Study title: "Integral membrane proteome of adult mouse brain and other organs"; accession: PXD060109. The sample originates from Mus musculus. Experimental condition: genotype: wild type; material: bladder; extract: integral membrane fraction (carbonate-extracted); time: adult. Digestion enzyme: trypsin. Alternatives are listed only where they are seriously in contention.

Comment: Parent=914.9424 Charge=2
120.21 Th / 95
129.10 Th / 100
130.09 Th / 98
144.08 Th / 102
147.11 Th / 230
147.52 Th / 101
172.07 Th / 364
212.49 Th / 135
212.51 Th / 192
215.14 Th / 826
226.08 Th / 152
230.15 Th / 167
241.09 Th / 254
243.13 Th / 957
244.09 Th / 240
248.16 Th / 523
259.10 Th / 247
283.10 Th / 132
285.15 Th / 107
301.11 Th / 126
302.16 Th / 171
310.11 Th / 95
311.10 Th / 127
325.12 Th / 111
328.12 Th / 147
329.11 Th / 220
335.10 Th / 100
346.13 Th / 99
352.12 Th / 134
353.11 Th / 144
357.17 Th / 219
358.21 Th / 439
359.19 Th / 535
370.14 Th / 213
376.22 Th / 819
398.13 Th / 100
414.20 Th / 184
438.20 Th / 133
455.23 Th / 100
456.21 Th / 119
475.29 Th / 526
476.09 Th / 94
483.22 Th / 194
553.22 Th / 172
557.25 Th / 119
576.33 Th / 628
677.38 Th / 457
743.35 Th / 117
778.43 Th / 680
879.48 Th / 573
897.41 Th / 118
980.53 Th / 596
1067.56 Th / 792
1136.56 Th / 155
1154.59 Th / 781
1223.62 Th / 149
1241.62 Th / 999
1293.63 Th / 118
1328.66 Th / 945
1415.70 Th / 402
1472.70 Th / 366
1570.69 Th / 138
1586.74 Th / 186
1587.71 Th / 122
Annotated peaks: 147.11 [y1], 248.16 [y2], 376.22 [y3], 475.29 [y4], 576.33 [y5], 677.38 [y6], 778.43 [y7], 879.48 [y8], 980.53 [y9], 1067.56 [y10], 1154.59 [y11], 1241.62 [y12], 1328.66 [y13], 1415.70 [y14], 1472.70 [y15], 1586.74 [y16], 243.13 [b2], 357.17 [b3], 414.20 [b4], 129.10 [y1-H2O], 130.09 [y1-NH3], 230.15 [y2-H2O], 358.21 [y3-H2O], 359.19 [y3-NH3], 1136.56 [y11-H2O], 1223.62 [y12-H2O], 483.22 [b5-H2O], 215.14 [a2], 144.08 [internal-NG-CO], 172.07 [internal-NG], 226.08 [internal-EN-H2O], 241.09 [internal-NGS-H2O], 244.09 [internal-EN], 259.10 [internal-NGS], 283.10 [internal-ENG-H2O], 301.11 [internal-ENG], 346.13 [internal-NGSS]
Interpretation: LENGSSSSSTTTTTVQTK (very high, 99%)
PTMs: none
Calculated monoisotopic mass: 1827.8698 Da
Mass error: +0.3 ppm
Matched intensity: 81%
Bond coverage: 16 of 17
From protein: Smoothelin (Smtn, Q921U8)
Protein positions: 693-710
Organism: Mus musculus
Precursor neutral mass: 1827.870 Da
Residues whose order the peaks leave open: L1-E2